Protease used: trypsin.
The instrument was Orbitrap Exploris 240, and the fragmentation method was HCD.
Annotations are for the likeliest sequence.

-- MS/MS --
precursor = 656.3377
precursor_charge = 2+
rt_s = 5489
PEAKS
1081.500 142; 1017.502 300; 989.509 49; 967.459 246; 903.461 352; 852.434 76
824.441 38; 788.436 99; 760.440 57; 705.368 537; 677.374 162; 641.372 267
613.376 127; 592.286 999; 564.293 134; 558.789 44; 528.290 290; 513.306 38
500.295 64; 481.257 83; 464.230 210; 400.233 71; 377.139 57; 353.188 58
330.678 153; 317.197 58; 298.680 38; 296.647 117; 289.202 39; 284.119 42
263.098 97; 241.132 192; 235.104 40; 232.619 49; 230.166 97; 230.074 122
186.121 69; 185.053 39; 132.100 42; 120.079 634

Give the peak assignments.
132.100: y1 +I, 317.197: b1 +[TMT6plex]-S, 464.230: b2 +M[Oxidation], 592.286: b3 +Q, 705.368: b4 +L, 852.434: b5 +F, 967.459: b6 +D, 1081.500: b7 +N, 400.233: b2-64, 528.290: b3-64, 641.372: b4-64, 788.436: b5-64, 903.461: b6-64, 1017.502: b7-64, 289.202: a1, 564.293: a3, 677.374: a4, 824.441: a5, 230.074: int DN, 235.104: int FD-28, 263.098: int FD, 377.139: int FDN, 120.079: immonium F, 230.166: cleaved tag

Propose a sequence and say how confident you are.
[TMT6plex]-SM[Oxidation]QLFDNVI
Conf.: 0.99

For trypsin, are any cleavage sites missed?
No, none.

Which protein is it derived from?
A-type potassium channel modulatory protein KCNIP2 (Kcnip2, Q9JJ69), residues 262 to 270.

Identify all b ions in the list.
b1, b2, b3, b4, b5, b6 and b7.

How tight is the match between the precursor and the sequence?
That is an error of -10.3 ppm, since the calculated m/z is 656.3444.